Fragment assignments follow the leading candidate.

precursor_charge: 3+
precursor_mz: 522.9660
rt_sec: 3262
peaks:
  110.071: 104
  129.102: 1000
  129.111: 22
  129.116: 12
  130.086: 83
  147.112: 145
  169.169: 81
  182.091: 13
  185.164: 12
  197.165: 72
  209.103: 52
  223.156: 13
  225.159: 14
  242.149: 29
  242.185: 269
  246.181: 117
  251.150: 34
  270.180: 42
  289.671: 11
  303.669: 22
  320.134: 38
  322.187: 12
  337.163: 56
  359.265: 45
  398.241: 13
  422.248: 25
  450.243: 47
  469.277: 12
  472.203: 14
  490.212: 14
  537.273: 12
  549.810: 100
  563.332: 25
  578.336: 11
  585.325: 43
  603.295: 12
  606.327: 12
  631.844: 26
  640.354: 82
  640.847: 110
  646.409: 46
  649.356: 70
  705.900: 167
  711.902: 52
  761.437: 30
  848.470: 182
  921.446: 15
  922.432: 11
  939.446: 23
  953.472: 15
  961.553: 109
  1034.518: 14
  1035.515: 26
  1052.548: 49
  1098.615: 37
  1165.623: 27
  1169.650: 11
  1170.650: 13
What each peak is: 129.102 a1, 242.185 a2, 848.470 y8, 705.900 y13^2, 147.112 y1, 246.181 y2, 640.847 y12-NH3^2, 961.553 y9, 110.071 H immonium, 549.810 y10^2, 130.086 y1-NH3, 640.354 y12-H2O^2, 649.356 y12^2, 337.163 QAH internal, 209.103 AH internal, 450.243 LQAH internal, 646.409 y6, 359.265 y3, 585.325 y11^2, 270.180 b2, 1098.615 y10, 251.150 HI internal, 761.437 y7, 242.149 LQ internal, 303.669 b5^2, 1170.650 y11 13C, 223.156 HI-CO internal, 398.241 b3, 322.187 AHI internal, 469.277 b4, 606.327 b5, 578.336 a5, 1169.650 y11
Call: [+57.0215]-VLQAHISDTSVIVK (fairly high, 85%); else none of these (very low, 15%)
Modifications: carbamidomethylation on the N-terminus
Monoisotopic mass: 1565.8777 Da
Precursor mass error: -1.0 ppm
Bonds covered: 11 of 13
Species: Homo sapiens

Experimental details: Sample organism: Homo sapiens. Cleavage enzyme: trypsin. The fragmentation method was HCD, and the measurements were made on Q Exactive.